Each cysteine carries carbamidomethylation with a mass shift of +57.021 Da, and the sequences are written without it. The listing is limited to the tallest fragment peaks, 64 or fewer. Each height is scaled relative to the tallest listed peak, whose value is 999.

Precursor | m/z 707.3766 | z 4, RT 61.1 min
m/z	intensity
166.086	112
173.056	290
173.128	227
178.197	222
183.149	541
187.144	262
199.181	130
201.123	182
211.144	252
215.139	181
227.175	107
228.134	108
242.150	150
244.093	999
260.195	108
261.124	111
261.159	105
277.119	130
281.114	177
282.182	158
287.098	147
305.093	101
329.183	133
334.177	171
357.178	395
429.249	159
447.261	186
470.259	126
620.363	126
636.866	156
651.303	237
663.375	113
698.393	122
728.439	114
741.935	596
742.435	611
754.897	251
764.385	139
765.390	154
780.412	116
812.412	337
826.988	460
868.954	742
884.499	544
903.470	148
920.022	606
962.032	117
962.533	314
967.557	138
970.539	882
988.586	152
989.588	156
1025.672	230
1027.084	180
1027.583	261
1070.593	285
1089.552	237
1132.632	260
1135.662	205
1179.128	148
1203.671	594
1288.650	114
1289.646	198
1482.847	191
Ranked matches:
1. DGALLGCSLTADGLPLHFFIQTVRPK - very likely, 90%
Modified residues: only the fixed ones
Theoretical neutral mass: 2825.4898 Da
Mass error: -4.4 ppm
Share of listed intensity explained: 48%
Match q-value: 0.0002
From protein: Myogenesis-regulating glycosidase (MYORG, Q6NSJ0)
Taxon: Homo sapiens
Precursor neutral mass: 2825.477 Da
Ions assigned: 728.439 -> y6 | 988.586 -> y8 | 1135.662 -> y9 | 636.866 -> y10^2 | 1482.847 -> y12 | 741.935 -> y12^2 | 826.988 -> y14^2 | 884.499 -> y15^2 | 920.022 -> y16^2 | 970.539 -> y17^2 | 1027.084 -> y18^2 | 1070.593 -> y19^2 | 1179.128 -> y21^2 | 173.056 -> b2 | 244.093 -> b3 | 357.178 -> b4 | 470.259 -> b5 | 962.032 -> y17-17^2 | 329.183 -> a4 | 242.150 -> int(GAL) | 305.093 -> int(GCS) | 742.435 -> y12^2+i | 989.588 -> y8+i | 1027.583 -> y18^2+i

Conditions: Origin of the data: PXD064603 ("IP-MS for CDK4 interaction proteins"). The biological source of the sample is Homo sapiens. Conditions of this sample: strain: HEK-293T; material: cells; genotype: Flag-CDK4 overexpression; treatment: anti-Flag immunoprecipitation; time: 48 h after transfection; extract: Flag M2-agarose pull-down, SDS-PAGE. Protein digestion was performed with trypsin. The mass spectrometer used was Orbitrap Fusion Lumos, with HCD as the fragmentation method.